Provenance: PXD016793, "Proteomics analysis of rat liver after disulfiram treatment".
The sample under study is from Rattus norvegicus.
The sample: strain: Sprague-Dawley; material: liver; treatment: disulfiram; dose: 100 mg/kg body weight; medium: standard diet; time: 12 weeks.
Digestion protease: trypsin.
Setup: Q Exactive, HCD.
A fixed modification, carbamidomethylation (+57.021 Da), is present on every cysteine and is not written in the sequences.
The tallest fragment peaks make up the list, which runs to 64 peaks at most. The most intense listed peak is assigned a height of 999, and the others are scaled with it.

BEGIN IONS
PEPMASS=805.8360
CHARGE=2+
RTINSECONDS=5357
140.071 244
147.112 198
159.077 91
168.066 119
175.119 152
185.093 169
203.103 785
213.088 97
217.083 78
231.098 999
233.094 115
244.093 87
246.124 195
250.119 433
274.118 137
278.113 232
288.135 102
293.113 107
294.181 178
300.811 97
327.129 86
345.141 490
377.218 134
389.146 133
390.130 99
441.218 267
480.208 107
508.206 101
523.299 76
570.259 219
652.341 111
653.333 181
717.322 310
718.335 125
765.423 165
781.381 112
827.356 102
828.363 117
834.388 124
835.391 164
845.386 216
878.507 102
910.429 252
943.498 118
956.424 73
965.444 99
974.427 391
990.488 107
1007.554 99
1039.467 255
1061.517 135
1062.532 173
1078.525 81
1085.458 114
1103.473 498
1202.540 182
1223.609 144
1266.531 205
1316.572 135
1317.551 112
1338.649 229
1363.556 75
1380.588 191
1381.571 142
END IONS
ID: TENYEEQFEM(+15.99)FK (prob. 0.99)
Monoisotopic mass: 1609.6606 Da | Share of listed intensity explained: 64% | Backbone bonds with an ion: 10 of 11 | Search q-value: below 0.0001 | Source protein: Complement component C9 (C9, Q62930) | Precursor neutral mass: 1609.657 Da
Annotation:
147.11  y1
294.18  y2
441.22  y3
570.26  y4
717.32  y5
845.39  y6
974.43  y7
1103.47  y8
1266.53  y9
1380.59  y10
231.10  b2
345.14  b3
508.21  b4
377.22  y3-CH4SO
653.33  y5-CH4SO
828.36  y6-NH3
910.43  y7-CH4SO
956.42  y7-H2O
1039.47  y8-CH4SO
1085.46  y8-H2O
1202.54  y9-CH4SO
1316.57  y10-CH4SO
1363.56  y10-NH3
213.09  b2-H2O
327.13  b3-H2O
203.10  a2
480.21  a4
244.09  int EN
250.12  int NY-CO
278.11  int NY
293.11  int YE